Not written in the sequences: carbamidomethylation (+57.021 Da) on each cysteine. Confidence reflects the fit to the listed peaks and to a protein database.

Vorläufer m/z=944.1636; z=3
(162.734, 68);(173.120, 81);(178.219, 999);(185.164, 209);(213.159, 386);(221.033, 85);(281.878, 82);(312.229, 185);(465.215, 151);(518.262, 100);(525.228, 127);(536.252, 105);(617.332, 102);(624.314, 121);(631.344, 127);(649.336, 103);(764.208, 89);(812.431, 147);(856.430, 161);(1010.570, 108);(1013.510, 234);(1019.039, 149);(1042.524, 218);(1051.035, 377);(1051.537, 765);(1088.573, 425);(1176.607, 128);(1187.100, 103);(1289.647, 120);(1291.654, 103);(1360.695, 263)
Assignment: VIVFDGVPSK[GG]NTVANSPQTLLAGM[Oxidation]NK (0.90)
Calculated mass: 2829.4695 Da | Matched intensity: 56% | Bonds covered: 10 of 25 | Source protein: ATP-binding cassette sub-family E member 1 (ABCE1, P61221) | Location: 532-557 | Species: Homo sapiens | Order not shown by the fragments: V1-I2, F4-G6, P8-V13, N15-S16, P17-L20, G23-K26
Interpreted peaks: 185.164 is a2, 213.159 is b2, 312.229 is b3, 465.215 is y4, 536.252 is y5, 631.344 is b6, 649.336 is y6, 1019.039 is y19-CH4SO++, 1042.524 is y19-NH3++, 1051.035 is y19++, 1051.537 is y19++ 13C, 1088.573 is y10, 1289.647 is y12, 1360.695 is y13

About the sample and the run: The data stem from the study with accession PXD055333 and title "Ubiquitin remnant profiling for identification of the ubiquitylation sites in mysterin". Organism of origin: Homo sapiens. Sample conditions: strain: HEK293T; material: cells; extract: K-ε-GG ubiquitin remnant peptide enrichment. The protease used was trypsin. Acquisition details: instrument Orbitrap Fusion Lumos, fragmentation HCD.